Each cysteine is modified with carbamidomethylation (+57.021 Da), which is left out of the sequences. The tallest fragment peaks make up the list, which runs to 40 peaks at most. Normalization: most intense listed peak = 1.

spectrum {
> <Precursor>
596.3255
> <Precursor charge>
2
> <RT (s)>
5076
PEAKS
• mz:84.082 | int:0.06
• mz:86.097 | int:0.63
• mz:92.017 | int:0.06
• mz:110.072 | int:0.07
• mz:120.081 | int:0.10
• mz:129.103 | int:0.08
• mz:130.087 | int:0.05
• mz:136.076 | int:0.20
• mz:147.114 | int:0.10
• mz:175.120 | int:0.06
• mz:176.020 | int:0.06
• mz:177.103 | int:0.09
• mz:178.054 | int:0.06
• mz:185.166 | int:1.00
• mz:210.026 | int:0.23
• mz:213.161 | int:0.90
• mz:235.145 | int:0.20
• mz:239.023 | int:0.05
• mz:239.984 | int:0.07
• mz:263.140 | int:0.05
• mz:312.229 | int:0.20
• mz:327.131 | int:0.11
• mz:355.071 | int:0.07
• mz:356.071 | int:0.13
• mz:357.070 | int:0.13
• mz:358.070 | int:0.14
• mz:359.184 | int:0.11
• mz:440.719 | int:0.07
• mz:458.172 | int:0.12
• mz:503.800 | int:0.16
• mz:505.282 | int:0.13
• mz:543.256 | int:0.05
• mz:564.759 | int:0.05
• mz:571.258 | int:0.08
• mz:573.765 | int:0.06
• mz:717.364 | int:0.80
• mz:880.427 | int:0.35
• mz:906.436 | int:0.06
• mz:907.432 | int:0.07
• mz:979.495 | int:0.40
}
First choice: LVVYPDNMLK (confidence 99%)
PTMs: none; Precursor error: -0.4 ppm; Cleavages seen: 5 of 9; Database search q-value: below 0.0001
Annotation: 84.082 -> immonium K-NH3, 86.097 -> immonium L/I, 129.103 -> y1-H2O, 130.087 -> y1-NH3, 136.076 -> immonium Y, 147.114 -> y1, 185.166 -> a2, 213.161 -> b2, 235.145 -> int VY-CO, 263.140 -> int VY, 312.229 -> b3, 327.131 -> int PDN, 359.184 -> y6^2, 440.719 -> y7^2, 458.172 -> int PDNM, 505.282 -> y4, 571.258 -> int PDNML, 717.364 -> y6, 880.427 -> y7, 979.495 -> y8

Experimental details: Proteolytic enzyme: trypsin. Which instrument? Q Exactive.